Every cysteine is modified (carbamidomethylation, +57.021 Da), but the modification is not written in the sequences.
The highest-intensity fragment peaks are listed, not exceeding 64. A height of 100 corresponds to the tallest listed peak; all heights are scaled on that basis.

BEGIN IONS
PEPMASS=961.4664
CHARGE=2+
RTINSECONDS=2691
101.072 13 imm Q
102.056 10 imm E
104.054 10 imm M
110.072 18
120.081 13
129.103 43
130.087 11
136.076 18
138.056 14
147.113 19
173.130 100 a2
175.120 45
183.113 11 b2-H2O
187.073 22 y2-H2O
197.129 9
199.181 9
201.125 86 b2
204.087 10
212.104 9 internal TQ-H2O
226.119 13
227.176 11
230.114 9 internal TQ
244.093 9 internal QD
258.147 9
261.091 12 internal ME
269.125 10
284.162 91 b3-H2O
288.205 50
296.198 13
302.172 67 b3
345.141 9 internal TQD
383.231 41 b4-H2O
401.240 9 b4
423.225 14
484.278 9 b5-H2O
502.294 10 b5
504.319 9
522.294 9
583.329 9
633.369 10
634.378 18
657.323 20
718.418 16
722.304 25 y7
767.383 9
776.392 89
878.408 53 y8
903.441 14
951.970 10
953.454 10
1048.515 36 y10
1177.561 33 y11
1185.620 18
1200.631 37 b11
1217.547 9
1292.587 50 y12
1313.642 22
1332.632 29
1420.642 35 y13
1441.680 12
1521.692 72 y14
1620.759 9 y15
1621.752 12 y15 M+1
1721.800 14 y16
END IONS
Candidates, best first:
#1 SITVTQDEGIRPSTTMEG (almost certain, 99%)
Mass error: +4.4 ppm | Source protein: 3-ketoacyl-CoA thiolase, peroxisomal (ACAA1, P09110) | Organism: Homo sapiens | Order taken from the database: S1-I2, G9-I10, P12-G18

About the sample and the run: The sample under study is from Homo sapiens. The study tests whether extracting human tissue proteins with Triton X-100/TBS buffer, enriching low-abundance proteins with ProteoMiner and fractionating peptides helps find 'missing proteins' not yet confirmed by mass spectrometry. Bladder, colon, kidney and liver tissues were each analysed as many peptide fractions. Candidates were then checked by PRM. Recorded for this sample: material: kidney tissue; method: LC-MS/MS, Q Exactive HF. Fragmentation was done with HCD.